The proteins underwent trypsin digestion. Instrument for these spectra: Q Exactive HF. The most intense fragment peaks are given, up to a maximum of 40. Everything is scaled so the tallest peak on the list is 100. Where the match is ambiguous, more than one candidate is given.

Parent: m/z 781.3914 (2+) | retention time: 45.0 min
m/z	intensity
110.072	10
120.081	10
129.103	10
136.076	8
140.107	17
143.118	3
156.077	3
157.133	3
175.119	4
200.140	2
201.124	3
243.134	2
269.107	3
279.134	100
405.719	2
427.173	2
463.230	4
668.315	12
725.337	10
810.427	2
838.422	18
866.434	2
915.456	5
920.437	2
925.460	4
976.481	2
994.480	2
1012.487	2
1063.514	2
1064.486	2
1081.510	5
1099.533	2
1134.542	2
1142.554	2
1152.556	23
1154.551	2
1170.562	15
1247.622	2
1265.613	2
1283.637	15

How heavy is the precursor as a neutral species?
With 1.00728 as the proton mass, (m/z − 1.00728) × 2 = 1560.768 Da.

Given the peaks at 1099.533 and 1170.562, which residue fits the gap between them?
A gap of 71.029 fits alanine (A), residue mass 71.037.

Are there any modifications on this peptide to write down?
Yes, namely propionylation on K6.

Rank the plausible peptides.
MHSAGK(prop)GISSSAIPY
Reliability: 90%

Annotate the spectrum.
110.072 = H immonium | 136.076 = Y immonium | 201.124 = IS internal | 269.107 = b2 | 279.134 = y2 | 427.173 = b4 | 463.230 = b9++ | 668.315 = b6 | 725.337 = b7 | 810.427 = a8 | 838.422 = b8 | 925.460 = b9 | 994.480 = b10-H2O | 1012.487 = b10 | 1081.510 = b11-H2O | 1099.533 = b11 | 1142.554 = a12 | 1152.556 = b12-H2O | 1170.562 = b12 | 1265.613 = b13-H2O | 1283.637 = b13

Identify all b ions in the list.
b2, b4, b6, b7, b8, b9, b10, b11, b12 and b13.

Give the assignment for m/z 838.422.
You are looking at b8 at m/z 838.422, which corresponds to the first 8 residues (MHSAGKGI), charge 1+.

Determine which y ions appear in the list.
y2.

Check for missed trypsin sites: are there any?
Missed sites: 0.